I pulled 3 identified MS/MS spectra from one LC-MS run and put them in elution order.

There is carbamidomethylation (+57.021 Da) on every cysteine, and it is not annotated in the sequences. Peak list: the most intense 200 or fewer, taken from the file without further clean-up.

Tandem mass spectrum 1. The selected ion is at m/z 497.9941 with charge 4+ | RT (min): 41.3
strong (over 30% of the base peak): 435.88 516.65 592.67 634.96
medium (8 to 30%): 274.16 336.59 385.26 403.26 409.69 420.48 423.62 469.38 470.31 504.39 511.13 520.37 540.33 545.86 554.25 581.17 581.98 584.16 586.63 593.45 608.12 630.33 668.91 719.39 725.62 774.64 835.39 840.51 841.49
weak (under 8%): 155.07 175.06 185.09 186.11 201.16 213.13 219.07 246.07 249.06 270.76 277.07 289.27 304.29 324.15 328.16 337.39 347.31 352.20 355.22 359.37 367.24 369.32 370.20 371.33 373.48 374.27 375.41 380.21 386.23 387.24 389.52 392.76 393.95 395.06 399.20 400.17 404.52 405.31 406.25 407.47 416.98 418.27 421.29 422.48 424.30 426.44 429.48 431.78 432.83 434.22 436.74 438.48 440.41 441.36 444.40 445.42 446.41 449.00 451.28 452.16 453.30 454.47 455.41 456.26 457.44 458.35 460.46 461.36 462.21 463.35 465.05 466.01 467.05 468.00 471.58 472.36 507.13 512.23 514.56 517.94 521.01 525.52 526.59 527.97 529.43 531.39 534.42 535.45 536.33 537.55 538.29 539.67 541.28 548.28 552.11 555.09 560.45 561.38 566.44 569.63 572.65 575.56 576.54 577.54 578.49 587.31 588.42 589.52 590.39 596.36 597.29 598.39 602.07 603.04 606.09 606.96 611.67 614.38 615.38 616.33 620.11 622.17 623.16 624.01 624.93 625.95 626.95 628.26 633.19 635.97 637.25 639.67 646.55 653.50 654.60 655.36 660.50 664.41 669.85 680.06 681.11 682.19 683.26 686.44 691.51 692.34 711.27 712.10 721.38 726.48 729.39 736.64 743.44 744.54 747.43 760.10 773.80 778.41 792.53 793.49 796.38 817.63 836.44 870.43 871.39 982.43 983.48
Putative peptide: [-17.0265]-QGADRPLGGFHGCIHEVR [99%]
Calculated monoisotopic mass: 1987.9435 Da
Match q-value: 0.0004
Fragment matches:
274.16: y2
385.26: y3-H2O
386.23: y3-H2O isotope
403.26: y3
423.62: y11+++
435.88: y7++
504.39: y8++
511.13: b5
512.23: b5 isotope
540.33: y4
541.28: y4 isotope
545.86: y14+++
584.16: y15+++
608.12: b6
634.96: y11++
668.91: b13++
725.62: b14++
835.39: b9
836.44: b9 isotope
982.43: b10
983.48: b10 isotope

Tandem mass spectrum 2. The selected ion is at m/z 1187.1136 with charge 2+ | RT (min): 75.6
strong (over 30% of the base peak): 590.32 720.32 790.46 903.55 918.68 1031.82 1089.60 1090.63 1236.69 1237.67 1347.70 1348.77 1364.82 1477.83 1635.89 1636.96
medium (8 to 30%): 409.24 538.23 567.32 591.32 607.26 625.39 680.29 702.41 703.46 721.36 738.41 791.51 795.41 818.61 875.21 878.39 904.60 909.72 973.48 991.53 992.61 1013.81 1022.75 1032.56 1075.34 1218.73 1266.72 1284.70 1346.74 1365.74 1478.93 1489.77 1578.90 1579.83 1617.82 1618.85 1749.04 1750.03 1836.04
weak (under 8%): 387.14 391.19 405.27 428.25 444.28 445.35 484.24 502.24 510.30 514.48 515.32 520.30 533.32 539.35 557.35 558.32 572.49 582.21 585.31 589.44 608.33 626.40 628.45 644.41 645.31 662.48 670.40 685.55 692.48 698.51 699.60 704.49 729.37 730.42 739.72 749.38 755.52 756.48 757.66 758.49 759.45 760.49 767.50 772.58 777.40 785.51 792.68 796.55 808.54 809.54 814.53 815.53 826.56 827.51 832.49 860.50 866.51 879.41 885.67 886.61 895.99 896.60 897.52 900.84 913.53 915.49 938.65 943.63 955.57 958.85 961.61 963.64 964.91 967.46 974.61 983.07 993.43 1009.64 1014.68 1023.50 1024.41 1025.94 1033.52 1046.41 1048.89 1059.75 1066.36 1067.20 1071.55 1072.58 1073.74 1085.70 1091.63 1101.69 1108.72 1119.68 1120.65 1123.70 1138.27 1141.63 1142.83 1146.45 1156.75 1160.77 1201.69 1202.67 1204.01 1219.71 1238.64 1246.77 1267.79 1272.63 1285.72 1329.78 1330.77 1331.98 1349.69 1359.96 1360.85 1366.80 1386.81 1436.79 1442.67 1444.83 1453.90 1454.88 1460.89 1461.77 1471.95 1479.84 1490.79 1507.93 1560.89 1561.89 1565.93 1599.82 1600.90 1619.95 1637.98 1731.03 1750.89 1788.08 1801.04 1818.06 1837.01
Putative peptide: [-17.0265]-QLSPESLGTLQFGELSLGKEEK [99%]
Calculated monoisotopic mass: 2372.2111 Da
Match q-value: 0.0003
Fragment matches:
391.19: b4-H2O
405.27: y3
409.24: b4
510.30: a5
515.32: y4-H2O
520.30: b5-H2O
533.32: y4
538.23: b5
539.35: b5 isotope
590.32: y5
591.32: y5 isotope
607.26: b6-H2O
625.39: b6
626.40: b6 isotope
703.46: y6
704.49: y6 isotope
720.32: b7-H2O
738.41: b7
767.50: a8
777.40: b8-H2O
790.46: y7
791.51: y7 isotope
795.41: b8
796.55: b8 isotope
818.61: y15++
875.21: y16++
878.39: b9-H2O
903.55: y8
904.60: y8 isotope
909.72: y17-H2O++
918.68: y17++
991.53: b10-H2O
1009.64: b10
1022.75: y19-H2O++
1031.82: y19++
1032.56: y9
1033.52: y9 isotope
1075.34: y20++
1089.60: y10
1090.63: y10 isotope
1119.68: b11-H2O
1218.73: y11-H2O
1236.69: y11
1237.67: y11 isotope
1266.72: b12-H2O
1267.79: b12-H2O isotope
1284.70: b12
1285.72: b12 isotope
1346.74: y12-H2O
1347.70: y12-NH3
1348.77: y12-NH3 isotope
1364.82: y12
1365.74: y12 isotope
1477.83: y13
1478.93: y13 isotope
1560.89: y14-H2O
1578.90: y14
1579.83: y14 isotope
1617.82: y15-H2O
1635.89: y15
1636.96: y15 isotope
1749.04: y16
1750.03: y16 isotope
1836.04: y17
1837.01: y17 isotope

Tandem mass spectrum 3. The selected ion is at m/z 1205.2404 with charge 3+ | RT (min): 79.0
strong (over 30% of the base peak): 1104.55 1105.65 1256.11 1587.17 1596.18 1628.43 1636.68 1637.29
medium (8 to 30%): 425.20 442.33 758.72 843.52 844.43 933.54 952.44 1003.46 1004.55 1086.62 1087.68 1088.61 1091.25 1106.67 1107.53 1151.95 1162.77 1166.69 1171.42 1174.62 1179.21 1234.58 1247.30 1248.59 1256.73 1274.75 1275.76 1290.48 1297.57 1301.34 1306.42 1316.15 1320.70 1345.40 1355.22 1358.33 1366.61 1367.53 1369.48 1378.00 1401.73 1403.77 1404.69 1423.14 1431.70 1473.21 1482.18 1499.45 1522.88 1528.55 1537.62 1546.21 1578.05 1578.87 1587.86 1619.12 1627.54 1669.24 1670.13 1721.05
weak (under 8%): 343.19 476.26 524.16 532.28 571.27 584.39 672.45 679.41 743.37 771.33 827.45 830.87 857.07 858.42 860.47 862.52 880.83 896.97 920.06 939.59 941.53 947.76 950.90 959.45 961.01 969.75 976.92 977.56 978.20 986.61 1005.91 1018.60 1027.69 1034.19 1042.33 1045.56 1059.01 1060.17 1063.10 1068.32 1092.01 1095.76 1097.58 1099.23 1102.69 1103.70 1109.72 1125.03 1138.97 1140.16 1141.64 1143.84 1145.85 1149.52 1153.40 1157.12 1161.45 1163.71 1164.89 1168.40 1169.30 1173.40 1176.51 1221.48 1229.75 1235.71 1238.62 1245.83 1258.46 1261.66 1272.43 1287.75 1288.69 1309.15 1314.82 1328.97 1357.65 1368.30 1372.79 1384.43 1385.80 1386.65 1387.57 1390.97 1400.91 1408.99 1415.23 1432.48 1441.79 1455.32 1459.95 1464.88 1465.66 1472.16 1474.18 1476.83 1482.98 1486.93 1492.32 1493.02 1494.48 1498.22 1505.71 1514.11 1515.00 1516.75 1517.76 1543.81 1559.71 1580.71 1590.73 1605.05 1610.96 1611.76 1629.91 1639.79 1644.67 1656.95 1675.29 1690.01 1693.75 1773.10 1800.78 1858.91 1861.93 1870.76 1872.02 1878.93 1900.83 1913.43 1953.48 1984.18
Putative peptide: NYM[+15.9949]VQTEDQYIFIHDALLEAVTCGNTEVPAR [99%]
Calculated monoisotopic mass: 3612.6865 Da
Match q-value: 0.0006
Fragment matches:
343.19: y3
425.20: b3
442.33: y4
672.45: y6
843.52: y8
844.43: y8 isotope
1003.46: y9
1004.55: y9 isotope
1086.62: y10-H2O
1104.55: y10
1105.65: y10 isotope
1256.73: y12-H2O
1274.75: y12
1306.42: b22++
1366.61: y24++
1401.73: b11
1403.77: y13
1404.69: y13 isotope
1482.18: y26++
1516.75: y14
1517.76: y14 isotope
1546.21: y27++
1587.17: b27++
1627.54: b28-H2O++
1629.91: y15
1636.68: b28++
1669.24: y29++

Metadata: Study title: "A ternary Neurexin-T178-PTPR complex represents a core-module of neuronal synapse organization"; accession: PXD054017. The study covers Mus musculus and Rattus norvegicus. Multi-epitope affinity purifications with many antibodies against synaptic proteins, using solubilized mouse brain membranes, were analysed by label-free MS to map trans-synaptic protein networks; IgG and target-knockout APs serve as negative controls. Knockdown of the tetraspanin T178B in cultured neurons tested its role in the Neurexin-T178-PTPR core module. enzyme=trypsin. Fragmented by CID. The fragment scans are low resolution (about ±0.5 m/z).